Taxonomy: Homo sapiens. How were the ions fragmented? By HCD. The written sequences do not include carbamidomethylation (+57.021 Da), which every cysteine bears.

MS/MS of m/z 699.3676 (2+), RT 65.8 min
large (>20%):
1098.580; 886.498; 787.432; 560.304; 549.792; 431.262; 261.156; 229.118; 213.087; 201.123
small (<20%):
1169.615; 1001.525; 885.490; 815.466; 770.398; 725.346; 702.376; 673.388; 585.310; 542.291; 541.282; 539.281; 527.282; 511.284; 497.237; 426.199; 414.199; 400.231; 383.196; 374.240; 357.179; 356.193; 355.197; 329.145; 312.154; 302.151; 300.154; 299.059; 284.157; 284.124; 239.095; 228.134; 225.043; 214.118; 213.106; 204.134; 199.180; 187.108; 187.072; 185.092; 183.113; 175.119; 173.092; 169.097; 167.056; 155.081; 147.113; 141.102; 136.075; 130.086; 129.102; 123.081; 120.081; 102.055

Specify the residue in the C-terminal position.
That is lysine (K).

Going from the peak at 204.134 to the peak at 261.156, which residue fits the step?
The match is glycine (G): gap 57.022, residue mass 57.021.

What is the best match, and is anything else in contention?
VEAPDVNLEGLGGK
Probability: 99%

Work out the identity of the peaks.
| m/z | ion |
|---|---|
| 102.055 | immonium E |
| 129.102 | y1-H2O |
| 130.086 | y1-NH3 |
| 141.102 | int AP-CO |
| 147.113 | y1 |
| 169.097 | int AP |
| 185.092 | int PD-CO |
| 187.072 | int EG |
| 187.108 | y2-NH3 |
| 201.123 | a2 |
| 204.134 | y2 |
| 213.087 | int PD |
| 214.118 | int VN |
| 228.134 | int NL |
| 229.118 | b2 |
| 261.156 | y3 |
| 284.124 | int APD |
| 300.154 | b3 |
| 312.154 | int PDV |
| 329.145 | int DVN |
| 357.179 | int NLE |
| 374.240 | y4 |
| 383.196 | int APDV |
| 414.199 | int NLEG |
| 426.199 | int PDVN |
| 431.262 | y5 |
| 539.281 | int PDVNL |
| 541.282 | y11-NH3(2+) |
| 542.291 | y6-H2O |
| 549.792 | y11(2+) |
| 560.304 | y6 |
| 585.310 | y12(2+) |
| 673.388 | y7 |
| 725.346 | b7 |
| 770.398 | y8-NH3 |
| 787.432 | y8 |
| 886.498 | y9 |
| 1001.525 | y10 |
| 1098.580 | y11 |
| 1169.615 | y12 |

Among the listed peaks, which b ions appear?
b2, b3 and b7.